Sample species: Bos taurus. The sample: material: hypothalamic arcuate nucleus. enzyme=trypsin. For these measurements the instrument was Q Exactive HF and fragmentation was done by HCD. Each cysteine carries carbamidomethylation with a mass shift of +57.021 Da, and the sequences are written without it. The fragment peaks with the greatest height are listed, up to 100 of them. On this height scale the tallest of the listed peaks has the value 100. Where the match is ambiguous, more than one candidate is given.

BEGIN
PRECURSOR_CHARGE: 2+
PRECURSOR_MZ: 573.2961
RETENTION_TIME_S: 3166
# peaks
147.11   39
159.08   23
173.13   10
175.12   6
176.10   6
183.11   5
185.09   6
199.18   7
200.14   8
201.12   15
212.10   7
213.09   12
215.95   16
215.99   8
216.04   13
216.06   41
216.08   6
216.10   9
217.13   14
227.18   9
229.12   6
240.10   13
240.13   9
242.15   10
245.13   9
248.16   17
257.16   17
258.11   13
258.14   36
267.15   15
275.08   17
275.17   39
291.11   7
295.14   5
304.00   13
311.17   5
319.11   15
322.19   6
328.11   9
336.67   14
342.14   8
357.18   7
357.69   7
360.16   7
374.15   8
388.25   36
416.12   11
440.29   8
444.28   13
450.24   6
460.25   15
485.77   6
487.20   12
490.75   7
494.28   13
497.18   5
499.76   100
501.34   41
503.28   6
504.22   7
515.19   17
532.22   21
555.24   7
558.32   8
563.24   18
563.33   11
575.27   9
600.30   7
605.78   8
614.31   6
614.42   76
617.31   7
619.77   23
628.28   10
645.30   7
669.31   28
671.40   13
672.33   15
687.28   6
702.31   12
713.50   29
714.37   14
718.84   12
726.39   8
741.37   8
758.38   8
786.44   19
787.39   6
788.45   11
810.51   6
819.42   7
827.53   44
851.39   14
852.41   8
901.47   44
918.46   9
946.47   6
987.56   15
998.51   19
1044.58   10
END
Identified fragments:
- 147.11: y1
- 217.13: a2
- 245.13: b2
- 248.16: y2
- 311.17: int NPV
- 328.11: int PDD
- 342.14: b3-H2O
- 360.16: b3
- 444.28: y4
- 490.75: y9-H2O^2
- 499.76: y9^2
- 555.24: int PDDIN
- 558.32: y5
- 671.40: y6
- 702.31: b6
- 786.44: y7
- 901.47: y8
- 998.51: y9
Putative peptide: FPDDINPVTK
Probability correct: 99%
PTMs: none | Elemental formula: C52H80N12O17 | Precursor mass error: +1.1 ppm | Explained intensity: 24% | Bond coverage: 8 of 9 | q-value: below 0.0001 | Protein's organism: Bos taurus
Looks chimeric with: ALHQLYYDPNIENK (3+), giving b3 322.19, b4 450.24, y4 503.28, b5 563.33, y6 714.37, b6 726.39